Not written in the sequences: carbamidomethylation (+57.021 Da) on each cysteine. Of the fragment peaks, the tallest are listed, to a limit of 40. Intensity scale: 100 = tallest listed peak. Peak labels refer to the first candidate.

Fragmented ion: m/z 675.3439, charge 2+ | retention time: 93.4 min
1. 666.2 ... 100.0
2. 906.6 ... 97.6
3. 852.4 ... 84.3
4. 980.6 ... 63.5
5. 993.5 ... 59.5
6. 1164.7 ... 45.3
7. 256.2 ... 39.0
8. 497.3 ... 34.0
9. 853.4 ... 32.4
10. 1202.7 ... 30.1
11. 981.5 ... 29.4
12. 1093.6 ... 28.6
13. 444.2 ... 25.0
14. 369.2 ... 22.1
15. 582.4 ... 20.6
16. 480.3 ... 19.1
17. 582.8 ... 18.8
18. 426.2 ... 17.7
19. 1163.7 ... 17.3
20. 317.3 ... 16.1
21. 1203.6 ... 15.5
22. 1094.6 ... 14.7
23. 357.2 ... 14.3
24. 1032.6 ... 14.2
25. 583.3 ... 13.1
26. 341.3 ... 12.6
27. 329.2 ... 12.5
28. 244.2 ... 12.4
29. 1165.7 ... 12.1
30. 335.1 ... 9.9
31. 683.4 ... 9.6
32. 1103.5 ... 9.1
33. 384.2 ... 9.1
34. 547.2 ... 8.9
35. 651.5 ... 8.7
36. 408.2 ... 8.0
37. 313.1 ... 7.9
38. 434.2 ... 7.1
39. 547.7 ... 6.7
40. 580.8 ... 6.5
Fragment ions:
precursor-H2O^2: 666.2
y_7: 906.6
y_8: 993.5
y_8^2: 497.3
b_5: 444.2
y_10^2: 582.4
b_5-H2O: 426.2
y_10: 1163.7
y_2-H2O: 317.3
b_4: 357.2
b_3: 244.2
y_2: 335.1
y_4: 547.2
y_3: 434.2
Best match: SVGLSPDFLVCR
How sure: 99%
PTMs: only the fixed ones | Calculated monoisotopic mass: 1348.6809 Da | Explained intensity: 43% | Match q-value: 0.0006 | Protein's organism: Prymnesium parvum | Residues the ladder does not order: S1-V2, P6-F8, C11-R12

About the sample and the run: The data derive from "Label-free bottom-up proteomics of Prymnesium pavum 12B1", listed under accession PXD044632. The sample is from Prymnesium parvum. The sample: strain: 12B1; material: lyophilized cell pellet; extract: tryptic peptides (urea/SDS lysate). Proteolytic enzyme: trypsin. Mass spectrometer: Orbitrap Fusion. Fragmentation method: CID. Expect fragment mass errors of up to 0.5 m/z.